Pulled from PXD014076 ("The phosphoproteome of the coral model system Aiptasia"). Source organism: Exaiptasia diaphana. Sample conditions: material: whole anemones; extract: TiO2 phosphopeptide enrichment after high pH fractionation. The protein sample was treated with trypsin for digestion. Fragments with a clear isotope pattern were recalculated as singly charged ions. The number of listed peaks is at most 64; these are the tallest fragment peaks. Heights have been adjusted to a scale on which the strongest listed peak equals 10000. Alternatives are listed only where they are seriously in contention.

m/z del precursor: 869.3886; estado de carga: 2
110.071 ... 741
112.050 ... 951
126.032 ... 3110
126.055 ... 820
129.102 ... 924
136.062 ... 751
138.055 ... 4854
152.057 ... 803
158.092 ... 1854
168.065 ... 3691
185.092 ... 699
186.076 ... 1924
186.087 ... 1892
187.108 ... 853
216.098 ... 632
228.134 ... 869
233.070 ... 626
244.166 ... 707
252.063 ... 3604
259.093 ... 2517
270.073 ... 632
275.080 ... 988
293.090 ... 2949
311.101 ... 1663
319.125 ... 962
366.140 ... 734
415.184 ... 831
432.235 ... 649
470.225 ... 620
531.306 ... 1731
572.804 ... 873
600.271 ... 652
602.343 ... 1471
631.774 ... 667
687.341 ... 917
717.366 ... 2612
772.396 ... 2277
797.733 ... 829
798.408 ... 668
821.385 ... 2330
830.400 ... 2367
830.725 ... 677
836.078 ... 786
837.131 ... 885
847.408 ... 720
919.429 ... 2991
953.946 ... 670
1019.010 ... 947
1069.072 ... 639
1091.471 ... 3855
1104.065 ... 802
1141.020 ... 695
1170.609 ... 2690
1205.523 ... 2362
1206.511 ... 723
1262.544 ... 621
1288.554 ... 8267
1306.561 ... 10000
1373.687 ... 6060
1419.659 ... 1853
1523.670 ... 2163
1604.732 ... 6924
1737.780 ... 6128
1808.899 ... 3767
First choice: RFQVADSDGDNTLNAD (prob. 99%)
PTMs: none
Monoisotopic mass: 1736.7602 Da
Backbone bonds with an ion: 10 of 15
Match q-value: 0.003
Protein: Reticulocalbin-3 (A0A913XEB8)
Position in protein: 162-177
Species: Exaiptasia diaphana
Termini: one end was not made by the enzyme
Order not fixed by the main ion series: R1-Q3, S7-D8, G9-D10, N14-A15
Marked peaks:
110.071 ... 741 (?)
112.050 ... 951 (?)
126.032 ... 3110 (?)
126.055 ... 820 (?)
129.102 ... 924 (?)
136.062 ... 751 (?)
138.055 ... 4854 (?)
152.057 ... 803 (?)
158.092 ... 1854 (?)
168.065 ... 3691 (?)
185.092 ... 699 (?)
186.076 ... 1924 (?)
186.087 ... 1892 (?)
187.108 ... 853 (?)
216.098 ... 632 (?)
228.134 ... 869 (?)
233.070 ... 626 (?)
244.166 ... 707 (?)
252.063 ... 3604 (?)
259.093 ... 2517 (?)
270.073 ... 632 (?)
275.080 ... 988 (?)
293.090 ... 2949 (?)
311.101 ... 1663 (?)
319.125 ... 962 (y3)
366.140 ... 734 (?)
415.184 ... 831 (y4-NH3)
432.235 ... 649 (b3)
470.225 ... 620 (?)
531.306 ... 1731 (b4)
572.804 ... 873 (?)
600.271 ... 652 (?)
602.343 ... 1471 (b5)
631.774 ... 667 (?)
687.341 ... 917 (?)
717.366 ... 2612 (b6)
772.396 ... 2277 (?)
797.733 ... 829 (?)
798.408 ... 668 (?)
821.385 ... 2330 (?)
830.400 ... 2367 (?)
830.725 ... 677 (?)
836.078 ... 786 (?)
837.131 ... 885 (?)
847.408 ... 720 (?)
919.429 ... 2991 (b8)
953.946 ... 670 (?)
1019.010 ... 947 (?)
1069.072 ... 639 (?)
1091.471 ... 3855 (b10)
1104.065 ... 802 (?)
1141.020 ... 695 (?)
1170.609 ... 2690 (?)
1205.523 ... 2362 (b11)
1206.511 ... 723 (?)
1262.544 ... 621 (?)
1288.554 ... 8267 (b12-H2O)
1306.561 ... 10000 (b12)
1373.687 ... 6060 (?)
1419.659 ... 1853 (b13)
1523.670 ... 2163 (?)
1604.732 ... 6924 (b15)
1737.780 ... 6128 (precursor)
1808.899 ... 3767 (?)